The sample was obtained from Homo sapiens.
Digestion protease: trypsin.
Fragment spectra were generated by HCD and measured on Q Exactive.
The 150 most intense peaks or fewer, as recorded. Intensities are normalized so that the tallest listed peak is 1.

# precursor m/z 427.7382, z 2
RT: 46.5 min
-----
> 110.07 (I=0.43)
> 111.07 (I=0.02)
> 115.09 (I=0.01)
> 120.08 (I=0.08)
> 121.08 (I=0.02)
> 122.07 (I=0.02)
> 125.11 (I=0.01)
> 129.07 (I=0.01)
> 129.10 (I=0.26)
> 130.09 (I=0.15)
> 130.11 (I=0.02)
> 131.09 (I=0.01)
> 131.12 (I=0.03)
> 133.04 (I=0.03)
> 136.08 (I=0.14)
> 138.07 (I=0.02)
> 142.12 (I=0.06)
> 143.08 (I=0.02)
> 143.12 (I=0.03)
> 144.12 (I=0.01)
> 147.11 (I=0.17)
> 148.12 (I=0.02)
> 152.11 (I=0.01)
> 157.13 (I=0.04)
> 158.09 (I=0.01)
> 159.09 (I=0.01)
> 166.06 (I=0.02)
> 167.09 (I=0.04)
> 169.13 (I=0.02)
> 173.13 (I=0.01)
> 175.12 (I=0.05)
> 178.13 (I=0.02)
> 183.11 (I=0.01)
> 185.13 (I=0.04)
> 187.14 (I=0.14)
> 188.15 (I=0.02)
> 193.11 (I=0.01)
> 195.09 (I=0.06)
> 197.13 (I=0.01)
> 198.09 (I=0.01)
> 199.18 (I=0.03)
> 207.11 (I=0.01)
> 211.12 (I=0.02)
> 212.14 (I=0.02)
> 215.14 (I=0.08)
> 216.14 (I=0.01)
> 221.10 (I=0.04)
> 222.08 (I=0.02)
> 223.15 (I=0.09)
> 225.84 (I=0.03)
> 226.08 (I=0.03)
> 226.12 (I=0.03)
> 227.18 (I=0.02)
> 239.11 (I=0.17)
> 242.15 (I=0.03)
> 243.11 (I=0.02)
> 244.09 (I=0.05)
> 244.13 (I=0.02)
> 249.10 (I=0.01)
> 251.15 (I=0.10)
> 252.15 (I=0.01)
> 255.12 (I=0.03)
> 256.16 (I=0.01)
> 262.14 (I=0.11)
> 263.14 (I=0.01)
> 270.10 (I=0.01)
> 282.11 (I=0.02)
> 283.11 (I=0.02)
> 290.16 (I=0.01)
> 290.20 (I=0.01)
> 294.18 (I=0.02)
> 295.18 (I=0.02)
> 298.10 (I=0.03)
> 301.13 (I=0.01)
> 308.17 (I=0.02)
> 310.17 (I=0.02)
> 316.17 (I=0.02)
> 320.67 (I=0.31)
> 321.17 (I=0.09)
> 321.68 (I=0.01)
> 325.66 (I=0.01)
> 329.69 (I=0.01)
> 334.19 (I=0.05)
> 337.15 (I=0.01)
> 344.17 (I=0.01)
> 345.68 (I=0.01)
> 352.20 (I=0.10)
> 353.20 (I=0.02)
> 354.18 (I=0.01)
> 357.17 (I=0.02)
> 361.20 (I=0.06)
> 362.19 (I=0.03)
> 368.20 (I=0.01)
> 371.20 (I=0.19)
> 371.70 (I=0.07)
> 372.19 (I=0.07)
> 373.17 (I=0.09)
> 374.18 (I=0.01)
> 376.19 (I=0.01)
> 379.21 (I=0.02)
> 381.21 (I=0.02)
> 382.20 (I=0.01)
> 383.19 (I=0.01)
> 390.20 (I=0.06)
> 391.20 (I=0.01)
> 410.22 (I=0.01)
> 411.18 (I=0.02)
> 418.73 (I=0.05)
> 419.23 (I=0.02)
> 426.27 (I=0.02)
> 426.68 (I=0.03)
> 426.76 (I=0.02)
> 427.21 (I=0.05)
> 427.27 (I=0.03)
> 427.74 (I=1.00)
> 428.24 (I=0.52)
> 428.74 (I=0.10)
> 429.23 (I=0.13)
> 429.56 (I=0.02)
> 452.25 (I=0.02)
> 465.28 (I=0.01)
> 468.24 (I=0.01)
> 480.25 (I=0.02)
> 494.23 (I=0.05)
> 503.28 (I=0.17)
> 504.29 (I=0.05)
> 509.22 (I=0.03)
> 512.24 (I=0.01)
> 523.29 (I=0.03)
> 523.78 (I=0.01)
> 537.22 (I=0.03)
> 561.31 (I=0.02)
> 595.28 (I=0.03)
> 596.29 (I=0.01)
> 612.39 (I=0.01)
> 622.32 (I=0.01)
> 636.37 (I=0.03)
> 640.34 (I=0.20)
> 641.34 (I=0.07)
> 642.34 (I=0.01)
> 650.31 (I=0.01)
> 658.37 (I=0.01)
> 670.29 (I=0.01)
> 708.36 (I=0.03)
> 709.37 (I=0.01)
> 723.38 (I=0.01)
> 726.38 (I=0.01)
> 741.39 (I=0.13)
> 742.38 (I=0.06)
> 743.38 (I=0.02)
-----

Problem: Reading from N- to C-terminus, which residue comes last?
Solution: K, that is, lysine.

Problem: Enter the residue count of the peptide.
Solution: Length: 7 residues.

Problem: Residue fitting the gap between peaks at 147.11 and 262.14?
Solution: Difference 115.03, in line with aspartate (D) (residue mass 115.03).

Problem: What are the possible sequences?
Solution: ITHLQDK
Assignment confidence: 99%
Also possible: nothing close

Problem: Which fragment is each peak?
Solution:
147.11  y1
262.14  y2
390.20  y3
503.28  y4
640.34  y5
320.67  y5++
741.39  y6
371.20  y6++
215.14  b2
352.20  b3
465.28  b4
708.36  b6
129.10  y1-H2O
130.09  y1-NH3
244.13  y2-H2O
372.19  y3-H2O
373.17  y3-NH3
723.38  y6-H2O
362.19  y6-H2O++
197.13  b2-H2O
334.19  b3-H2O
345.68  b6-H2O++
187.14  a2
418.73  prec-H2O++
427.74  prec++
211.12  int TH-CO
221.10  int TH-H2O
223.15  int HL-CO
239.11  int TH
242.15  int LQ
244.09  int QD
251.15  int HL
357.17  int LQD
379.21  int HLQ
480.25  int THLQ
494.23  int HLQD
110.07  immonium H
111.07  immonium H 13C
130.11  y1-H2O 13C
131.09  y1-NH3 13C
148.12  y1 13C
188.15  a2 13C
216.14  b2 13C
252.15  int HL 13C
263.14  y2 13C
321.17  y5++ 13C
321.68  y5++ 13C2
353.20  b3 13C
371.70  y6++ 13C
374.18  y3-NH3 13C
391.20  y3 13C
419.23  prec-H2O++ 13C
428.24  prec++ 13C
428.74  prec++ 13C2
504.29  y4 13C
641.34  y5 13C
642.34  y5 13C2
709.37  b6 13C
742.38  y6 13C
743.38  y6 13C2